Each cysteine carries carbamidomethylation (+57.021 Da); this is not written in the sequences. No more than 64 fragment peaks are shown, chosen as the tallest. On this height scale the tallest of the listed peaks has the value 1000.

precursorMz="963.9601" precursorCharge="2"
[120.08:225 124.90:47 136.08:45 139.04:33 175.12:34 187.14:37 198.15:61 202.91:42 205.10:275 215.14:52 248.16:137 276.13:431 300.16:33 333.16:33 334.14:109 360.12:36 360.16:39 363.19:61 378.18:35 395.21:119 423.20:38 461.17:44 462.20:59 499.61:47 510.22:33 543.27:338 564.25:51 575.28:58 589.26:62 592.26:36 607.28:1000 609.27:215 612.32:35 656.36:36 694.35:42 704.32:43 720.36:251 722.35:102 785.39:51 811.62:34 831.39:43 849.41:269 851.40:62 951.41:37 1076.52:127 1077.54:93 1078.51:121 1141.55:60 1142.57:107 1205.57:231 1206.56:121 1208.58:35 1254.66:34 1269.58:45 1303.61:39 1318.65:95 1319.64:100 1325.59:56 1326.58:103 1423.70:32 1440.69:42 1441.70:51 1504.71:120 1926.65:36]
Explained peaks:
248.16	y2 +TK
363.19	y3 +D
510.22	y4 +M(ox)
607.28	y5 +P
720.36	y6 +L
849.41	y7 +E
1076.52	y9 +NI
1205.57	y10 +E
1318.65	y11 +I
1504.71	y13 +GE
205.10	b2 +FG
276.13	b3 +A
423.20	b4 +F
609.27	b6 +GE
722.35	b7 +I
851.40	b8 +E
1078.51	b10 +NI
543.27	y5-CH4SO
589.26	y5-H2O
656.36	y6-CH4SO
831.39	y7-H2O
1254.66	y11-CH4SO
1303.61	b12-NH3
395.21	a4
694.35	a7
300.16	int GEI
334.14	int FGE
461.17	int PM(ox)DT
120.08	imm F
1319.64	y11+i
Proposed peptides:
- FGAFGEIENIELPM(ox)DTK, probability 0.99
Molecular formula: C86H131N19O29S
Theoretical neutral mass: 1925.9081 Da
Precursor error: -1.3 ppm
Intensity explained: 74%
Backbone bonds with an ion: 12 of 16
From protein: Heterogeneous nuclear ribonucleoprotein D-like (HNRNPDL, O14979)
Protein positions: 253-269
Organism: Homo sapiens

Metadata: The sample material stems from Homo sapiens. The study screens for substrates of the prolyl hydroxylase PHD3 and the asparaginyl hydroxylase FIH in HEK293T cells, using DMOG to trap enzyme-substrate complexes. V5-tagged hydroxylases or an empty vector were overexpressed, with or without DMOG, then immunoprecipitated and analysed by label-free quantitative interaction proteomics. Sample details: strain: HEK293T; medium: DMEM with 10% fetal calf serum and 2 mM glutamine; method: Q Exactive, HCD, label-free. Acquired with HCD fragmentation.